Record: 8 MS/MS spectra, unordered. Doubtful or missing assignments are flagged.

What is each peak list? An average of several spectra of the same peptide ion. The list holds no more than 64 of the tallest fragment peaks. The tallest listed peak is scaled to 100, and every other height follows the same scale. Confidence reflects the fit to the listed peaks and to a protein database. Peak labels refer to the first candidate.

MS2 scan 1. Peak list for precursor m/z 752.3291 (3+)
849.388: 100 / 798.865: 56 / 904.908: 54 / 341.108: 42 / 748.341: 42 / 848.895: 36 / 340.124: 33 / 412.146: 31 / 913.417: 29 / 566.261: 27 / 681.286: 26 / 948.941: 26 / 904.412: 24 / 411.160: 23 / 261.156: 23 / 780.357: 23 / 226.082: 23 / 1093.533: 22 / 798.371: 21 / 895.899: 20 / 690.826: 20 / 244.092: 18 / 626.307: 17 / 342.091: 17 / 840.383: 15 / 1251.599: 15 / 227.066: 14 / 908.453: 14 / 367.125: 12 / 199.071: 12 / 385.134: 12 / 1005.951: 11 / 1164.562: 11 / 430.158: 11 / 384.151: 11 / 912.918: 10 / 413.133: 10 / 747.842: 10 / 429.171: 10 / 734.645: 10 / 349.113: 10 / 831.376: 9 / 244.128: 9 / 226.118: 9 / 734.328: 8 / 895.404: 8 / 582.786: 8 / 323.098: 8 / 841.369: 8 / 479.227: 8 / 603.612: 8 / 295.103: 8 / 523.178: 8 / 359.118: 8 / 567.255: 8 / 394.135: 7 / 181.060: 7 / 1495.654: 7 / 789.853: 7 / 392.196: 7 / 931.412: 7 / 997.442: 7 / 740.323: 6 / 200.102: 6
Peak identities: 261.156 y2+, 392.196 y3+, 479.227 y4+, 566.261 y5+, 681.286 y6+, 780.357 y7+, 908.453 y8+, 1093.533 y10+, 1164.562 y11+, 582.786 y11++, 1251.599 y12+, 626.307 y12++, 690.826 y13++, 1495.654 y14+, 748.341 y14++, 798.865 y15++, 849.388 y16++, 913.417 y17++, 948.941 y18++, 244.092 b2+, 359.118 b3+, 430.158 b4+, 244.128 y2-NH3+, 789.853 y15-H2O++, 840.383 y16-H2O++, 904.412 y17-H2O++, 904.908 y17-NH3++, 997.442 y19-H2O++, 226.082 b2-H2O+, 227.066 b2-NH3+, 341.108 b3-H2O+, 342.091 b3-NH3+, 412.146 b4-H2O+, 413.133 b4-NH3+, 200.102 AQ internal, 429.171 NN(+0.98)AQ internal, 567.255 y5+ isotope
Candidate peptides:
#1 ENN(+0.98)AQTTN(+0.98)ESAGQKVDSSMNK (85%)
#2 EN(+0.98)NAQTTN(+0.98)ESAGQKVDSSMNK (15%)
PTMs: deamidation on N3 and deamidation on N8 | Calculated mass: 2253.9655 Da

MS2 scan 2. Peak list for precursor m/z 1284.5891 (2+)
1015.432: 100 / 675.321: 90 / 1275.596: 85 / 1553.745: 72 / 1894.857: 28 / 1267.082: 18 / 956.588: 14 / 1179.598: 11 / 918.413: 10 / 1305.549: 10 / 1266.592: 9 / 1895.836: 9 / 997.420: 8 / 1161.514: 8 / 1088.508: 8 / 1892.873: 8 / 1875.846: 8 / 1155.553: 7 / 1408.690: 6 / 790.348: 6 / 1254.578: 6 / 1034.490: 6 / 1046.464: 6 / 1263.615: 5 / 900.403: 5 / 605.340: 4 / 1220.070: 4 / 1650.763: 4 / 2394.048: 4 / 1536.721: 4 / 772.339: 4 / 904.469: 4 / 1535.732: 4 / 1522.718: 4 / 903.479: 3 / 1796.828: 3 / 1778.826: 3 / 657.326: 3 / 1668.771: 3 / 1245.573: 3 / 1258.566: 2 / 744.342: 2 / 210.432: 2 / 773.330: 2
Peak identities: 675.321 y5+, 790.348 y6+, 918.413 y7+, 1046.464 y8+, 1553.745 y12+, 1668.771 y13+, 1034.490 y16++, 1155.553 y18++, 1220.070 y19++, 657.326 b5+, 900.403 b7+, 1015.432 b8+, 1522.718 b12+, 1650.763 b13+, 1778.826 b14+, 2394.048 b19+, 772.339 y6-H2O+, 773.330 y6-NH3+, 1535.732 y12-H2O+, 1536.721 y12-NH3+, 1894.857 y15-NH3+, 997.420 b8-H2O+, 1875.846 b15-H2O+, 1275.596 parent-H2O++, 1895.836 y15-NH3+ isotope
Candidate peptides:
#1 EELERENN(+0.98)HLKEQQN(+0.98)GWQER (99%)
PTMs: deamidation on N8 and deamidation on N15 | Calculated mass: 2567.1637 Da

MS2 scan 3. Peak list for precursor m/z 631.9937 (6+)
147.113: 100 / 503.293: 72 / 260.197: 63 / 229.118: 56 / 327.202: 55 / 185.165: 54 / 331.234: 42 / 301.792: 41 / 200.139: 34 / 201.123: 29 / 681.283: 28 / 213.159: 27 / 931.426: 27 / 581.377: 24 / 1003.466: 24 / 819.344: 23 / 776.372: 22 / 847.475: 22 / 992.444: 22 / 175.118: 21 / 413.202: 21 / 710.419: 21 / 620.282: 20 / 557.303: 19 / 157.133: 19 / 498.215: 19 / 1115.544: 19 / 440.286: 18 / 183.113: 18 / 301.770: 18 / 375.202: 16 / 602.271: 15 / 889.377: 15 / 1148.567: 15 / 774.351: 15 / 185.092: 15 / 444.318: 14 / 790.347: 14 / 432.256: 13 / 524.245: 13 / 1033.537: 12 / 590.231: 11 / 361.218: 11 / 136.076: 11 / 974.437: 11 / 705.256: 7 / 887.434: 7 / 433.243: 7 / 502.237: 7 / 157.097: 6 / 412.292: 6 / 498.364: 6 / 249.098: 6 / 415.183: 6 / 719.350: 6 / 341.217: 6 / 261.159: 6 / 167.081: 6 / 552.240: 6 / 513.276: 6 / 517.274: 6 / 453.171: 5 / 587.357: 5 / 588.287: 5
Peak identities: 147.113 y1+, 260.197 y2+, 331.234 y3+, 444.318 y4+, 581.377 y5+, 710.419 y6+, 847.475 y7+, 1033.537 y9+, 517.274 y9++, 1148.567 y10+, 341.217 LGGI internal, 415.183 IDAD internal, 453.171 ADHE internal
Candidate peptides:
#1 E(-18.01)LEKLEN(+0.98)SLGGIKDM(+15.99)GGLPDALFVIDADHEHIAIK (90%)
PTMs: cyclisation to pyroglutamate on E1, deamidation on N7 and oxidation on M15 | Calculated mass: 3785.9186 Da

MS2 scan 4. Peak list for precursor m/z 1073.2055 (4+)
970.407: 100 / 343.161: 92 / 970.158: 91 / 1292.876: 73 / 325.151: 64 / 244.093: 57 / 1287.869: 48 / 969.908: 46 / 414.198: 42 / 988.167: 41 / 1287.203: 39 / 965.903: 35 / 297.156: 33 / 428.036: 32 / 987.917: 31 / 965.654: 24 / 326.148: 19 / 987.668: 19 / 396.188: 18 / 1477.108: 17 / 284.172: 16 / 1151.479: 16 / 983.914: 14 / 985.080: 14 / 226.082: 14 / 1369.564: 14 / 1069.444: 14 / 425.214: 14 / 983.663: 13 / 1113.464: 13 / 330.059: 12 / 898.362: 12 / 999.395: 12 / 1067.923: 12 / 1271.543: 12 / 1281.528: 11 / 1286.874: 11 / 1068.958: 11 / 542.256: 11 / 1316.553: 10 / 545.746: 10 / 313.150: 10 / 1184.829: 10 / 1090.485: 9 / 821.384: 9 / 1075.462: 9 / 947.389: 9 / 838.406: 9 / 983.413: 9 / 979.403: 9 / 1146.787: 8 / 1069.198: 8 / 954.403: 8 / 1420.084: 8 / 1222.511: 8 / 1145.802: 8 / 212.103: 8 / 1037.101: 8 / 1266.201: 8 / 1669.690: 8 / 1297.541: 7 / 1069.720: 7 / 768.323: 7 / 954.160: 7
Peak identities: 284.172 y2+, 542.256 y4+, 1090.485 y9+, 545.746 y9++, 898.362 y16++, 999.395 y18++, 1067.923 y19++, 1297.541 y24++, 1369.564 y26++, 1420.084 y27++, 1477.108 y28++, 985.080 y28+++, 1037.101 y30+++, 1151.479 y33+++, 1222.511 y35+++, 1292.876 y37+++, 1316.553 y38+++, 987.668 y38++++, 244.093 b2+, 343.161 b3+, 414.198 b4+, 838.406 b8+, 226.082 b2-H2O+, 325.151 b3-H2O+, 396.188 b4-H2O+, 821.384 b8-NH3+, 1068.958 parent-NH3++++, 212.103 PN internal, 326.148 PNN internal, 425.214 PNNV internal, 987.917 y38++++ isotope, 988.167 y38++++ 2nd isotope, 1069.198 parent-NH3++++ isotope, 1069.444 parent-NH3++++ 2nd isotope
Candidate peptides:
#1 ENVAPNNVDNNGVNTGSGGTMLHSDGSSMNNDGM(+15.99)TKDEEHK (85%)
PTMs: oxidation on M34 | Calculated mass: 4288.7928 Da

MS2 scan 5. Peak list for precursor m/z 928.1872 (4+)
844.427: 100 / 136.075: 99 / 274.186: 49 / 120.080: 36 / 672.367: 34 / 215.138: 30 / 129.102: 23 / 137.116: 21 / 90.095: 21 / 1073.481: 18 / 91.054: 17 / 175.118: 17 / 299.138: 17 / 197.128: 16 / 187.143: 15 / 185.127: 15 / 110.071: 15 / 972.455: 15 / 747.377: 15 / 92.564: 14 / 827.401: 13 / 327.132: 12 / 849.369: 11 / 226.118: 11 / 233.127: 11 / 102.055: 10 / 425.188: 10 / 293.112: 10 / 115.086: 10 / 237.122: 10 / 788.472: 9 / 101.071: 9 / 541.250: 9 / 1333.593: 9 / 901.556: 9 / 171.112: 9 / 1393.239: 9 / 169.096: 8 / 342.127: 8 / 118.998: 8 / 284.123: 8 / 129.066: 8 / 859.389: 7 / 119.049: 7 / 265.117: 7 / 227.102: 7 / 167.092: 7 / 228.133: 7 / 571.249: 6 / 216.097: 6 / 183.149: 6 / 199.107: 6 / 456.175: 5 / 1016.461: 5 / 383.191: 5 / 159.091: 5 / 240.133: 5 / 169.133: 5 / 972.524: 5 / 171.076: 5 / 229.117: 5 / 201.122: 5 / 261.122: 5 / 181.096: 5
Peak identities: 175.118 y1+, 274.186 y2+, 747.377 y6+, 844.427 y7+, 972.524 y8+, 1016.461 b9+, 827.401 y7-NH3+, 197.128 a2+, 201.122 EV-CO internal, 228.133 IN internal, 229.117 EV internal, 233.127 PY-CO internal, 237.122 TY-CO internal, 261.122 PY internal, 265.117 TY internal, 293.112 YE internal, 299.138 YY-CO internal, 327.132 YY internal, 342.127 PDE internal, 456.175 YYE internal, 571.249 PPFND internal, 101.071 Q immonium, 102.055 E immonium, 110.071 H immonium, 120.080 F immonium, 136.075 Y immonium
Candidate peptides:
#1 E(-18.01)IPDEVHVDPYLC(+57.02)TYYYEINNQKPPFNDVR (60%)

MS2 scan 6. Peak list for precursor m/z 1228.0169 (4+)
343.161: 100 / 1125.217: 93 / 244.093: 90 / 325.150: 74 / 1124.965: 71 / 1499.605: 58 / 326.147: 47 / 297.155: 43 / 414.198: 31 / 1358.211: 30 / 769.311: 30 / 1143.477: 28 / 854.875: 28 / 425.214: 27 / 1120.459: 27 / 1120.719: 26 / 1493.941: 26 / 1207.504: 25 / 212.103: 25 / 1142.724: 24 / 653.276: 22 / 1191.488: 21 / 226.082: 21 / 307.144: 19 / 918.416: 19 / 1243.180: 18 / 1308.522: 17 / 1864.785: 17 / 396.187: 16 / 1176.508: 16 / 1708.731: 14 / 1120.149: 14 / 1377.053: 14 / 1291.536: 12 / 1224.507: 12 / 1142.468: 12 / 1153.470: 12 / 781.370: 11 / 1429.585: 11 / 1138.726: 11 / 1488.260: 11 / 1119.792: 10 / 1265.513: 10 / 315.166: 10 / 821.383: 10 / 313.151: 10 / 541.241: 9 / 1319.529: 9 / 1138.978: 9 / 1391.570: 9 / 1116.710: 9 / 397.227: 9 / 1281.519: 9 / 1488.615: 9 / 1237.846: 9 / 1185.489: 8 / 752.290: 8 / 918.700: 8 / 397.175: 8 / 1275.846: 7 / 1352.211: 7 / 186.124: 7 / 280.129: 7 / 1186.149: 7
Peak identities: 307.144 y2+, 653.276 y5+, 781.370 y6+, 918.416 y7+, 1176.508 y9+, 1291.536 y10+, 1708.731 y14+, 854.875 y14++, 1207.504 y21++, 1308.522 y23++, 1377.053 y24++, 1243.180 y35+++, 1281.519 y36+++, 1319.529 y37+++, 1142.468 y43++++, 244.093 b2+, 343.161 b3+, 414.198 b4+, 1429.585 b29++, 226.082 b2-H2O+, 325.150 b3-H2O+, 396.187 b4-H2O+, 397.175 b4-NH3+, 821.383 b8-NH3+, 1138.978 b23-NH3++, 315.166 a3+, 212.103 PN internal, 326.147 PNN internal, 425.214 PNNV internal, 1142.724 y43++++ isotope
Candidate peptides:
#1 ENVAPNNVDNN(+0.98)GVNTGSGGTMLHSDGSSMNNDGMTKDEEHKNTMC(+57.02)K (40%)
#2 ENVAPNNVDNNGVN(+0.98)TGSGGTMLHSDGSSMNNDGMTKDEEHKNTMC(+57.02)K (20%)
#3 ENVAPN(+0.98)NVDNNGVNTGSGGTMLHSDGSSMNNDGMTKDEEHKNTMC(+57.02)K (10%)
#4 ENVAPNN(+0.98)VDNNGVNTGSGGTMLHSDGSSMNNDGMTKDEEHKNTMC(+57.02)K (10%)

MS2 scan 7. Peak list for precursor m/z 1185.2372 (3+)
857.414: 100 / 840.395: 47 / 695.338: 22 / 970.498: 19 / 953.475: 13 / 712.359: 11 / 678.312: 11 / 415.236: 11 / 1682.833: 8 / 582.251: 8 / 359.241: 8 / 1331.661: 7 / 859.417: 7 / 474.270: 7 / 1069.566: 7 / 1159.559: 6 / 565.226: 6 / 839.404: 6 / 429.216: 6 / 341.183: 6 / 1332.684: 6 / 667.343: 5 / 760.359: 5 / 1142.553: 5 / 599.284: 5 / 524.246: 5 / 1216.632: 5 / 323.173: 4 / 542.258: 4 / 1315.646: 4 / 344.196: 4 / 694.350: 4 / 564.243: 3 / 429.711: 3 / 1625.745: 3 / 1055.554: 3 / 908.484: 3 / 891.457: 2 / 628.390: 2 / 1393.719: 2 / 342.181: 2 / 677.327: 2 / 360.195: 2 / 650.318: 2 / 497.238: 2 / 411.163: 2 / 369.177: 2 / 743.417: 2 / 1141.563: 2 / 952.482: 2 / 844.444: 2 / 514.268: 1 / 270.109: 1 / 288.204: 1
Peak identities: 288.204 y2+, 359.241 y3+, 474.270 y4+, 760.359 y7+, 857.414 y8+, 970.498 y9+, 1069.566 y10+, 1216.632 y11+, 1331.661 y12+, 582.251 b6+, 695.338 b7+, 891.457 b9+, 839.404 y8-H2O+, 952.482 y9-H2O+, 953.475 y9-NH3+, 564.243 b6-H2O+, 565.226 b6-NH3+, 677.327 b7-H2O+, 678.312 b7-NH3+, 270.109 a3+, 667.343 a7+, 344.196 PVF internal, 369.177 PDGV internal, 415.236 PVFA internal, 1332.684 y12+ isotope
Candidate peptides:
#1 E(-18.01)AN(+0.98)NLGIPVFAIVDTN(+0.98)SDPDGVDFVIPGNDDAIR (50%)
#2 E(-18.01)ANN(+0.98)LGIPVFAIVDTN(+0.98)SDPDGVDFVIPGNDDAIR (40%)

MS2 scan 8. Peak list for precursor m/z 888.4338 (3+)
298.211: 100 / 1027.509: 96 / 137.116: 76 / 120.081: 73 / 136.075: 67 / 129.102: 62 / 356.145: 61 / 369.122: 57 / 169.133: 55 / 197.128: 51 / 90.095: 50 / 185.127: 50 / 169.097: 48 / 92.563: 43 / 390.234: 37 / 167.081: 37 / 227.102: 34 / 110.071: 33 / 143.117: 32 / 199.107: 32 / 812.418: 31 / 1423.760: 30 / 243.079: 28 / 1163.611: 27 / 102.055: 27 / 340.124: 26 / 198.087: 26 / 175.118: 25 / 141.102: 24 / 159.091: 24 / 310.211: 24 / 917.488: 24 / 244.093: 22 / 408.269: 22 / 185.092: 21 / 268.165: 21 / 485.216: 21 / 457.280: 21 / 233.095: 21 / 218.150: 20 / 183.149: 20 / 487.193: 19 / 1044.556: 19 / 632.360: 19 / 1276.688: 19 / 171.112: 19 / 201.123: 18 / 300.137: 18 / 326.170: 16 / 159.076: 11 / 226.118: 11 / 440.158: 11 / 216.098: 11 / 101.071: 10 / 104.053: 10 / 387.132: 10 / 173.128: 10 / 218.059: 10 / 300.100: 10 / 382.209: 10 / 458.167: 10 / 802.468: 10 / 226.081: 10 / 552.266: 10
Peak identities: 218.150 y2+, 390.234 y4+, 632.360 y6+, 802.468 y8+, 917.488 y9+, 244.093 b2+, 129.102 y1-H2O+, 201.123 y2-NH3+, 226.081 b2-H2O+, 340.124 b3-H2O+, 487.193 b4-H2O+, 102.055 a1+, 216.098 a2+, 120.081 F immonium
Candidate peptides:
#1 ENNFALPAVN(+0.98)CVGTDSIN(+0.98)AVLETAAK (90%)
PTMs: deamidation on N10 and deamidation on N18 | Calculated mass: 2662.2796 Da

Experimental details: The analysed material came from Escherichia coli. Precursors were fragmented using HCD.